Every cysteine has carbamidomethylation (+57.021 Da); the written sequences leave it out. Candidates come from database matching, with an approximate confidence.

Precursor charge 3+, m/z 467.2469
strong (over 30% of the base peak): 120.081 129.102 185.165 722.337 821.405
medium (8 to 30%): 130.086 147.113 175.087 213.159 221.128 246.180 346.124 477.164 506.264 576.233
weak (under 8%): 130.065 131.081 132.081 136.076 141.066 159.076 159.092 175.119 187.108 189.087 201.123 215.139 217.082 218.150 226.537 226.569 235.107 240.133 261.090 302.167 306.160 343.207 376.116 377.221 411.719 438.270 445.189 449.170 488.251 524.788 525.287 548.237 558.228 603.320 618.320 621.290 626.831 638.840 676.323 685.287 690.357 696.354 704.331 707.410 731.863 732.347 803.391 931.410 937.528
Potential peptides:
1. FWEEKEIYKK, probability 0.90
Chemical formula: C68H98N14O18
Precursor error: +0.4 ppm
Intensity explained: 24%
From protein: Isoleucine--tRNA ligase (ileS, Q9XDB4)
Protein positions: 30-39
Organism: Fervidobacterium pennivorans
Measured neutral mass: 1398.719 Da
Assignments: {"y1": 147.113, "y3": 438.270, "y7": 937.528, "y9^2+": 626.831, "y1-H2O": 129.102, "y1-NH3": 130.086, "y8-H2O^2+": 524.788, "y8-NH3^2+": 525.287, "b3-H2O": 445.189, "b9-H2O^2+": 618.320, "a2": 306.160, "immonium F": 120.081, "immonium Y": 136.076, "immonium W": 159.092}

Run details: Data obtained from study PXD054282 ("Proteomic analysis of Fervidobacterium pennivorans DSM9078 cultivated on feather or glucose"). The sample is from Fervidobacterium pennivorans DSM 9078. Conditions of this sample: strain: DSM 9078; genome: CP003260. The protein sample was treated with trypsin for digestion. Spectra were acquired on Orbitrap Exploris 480.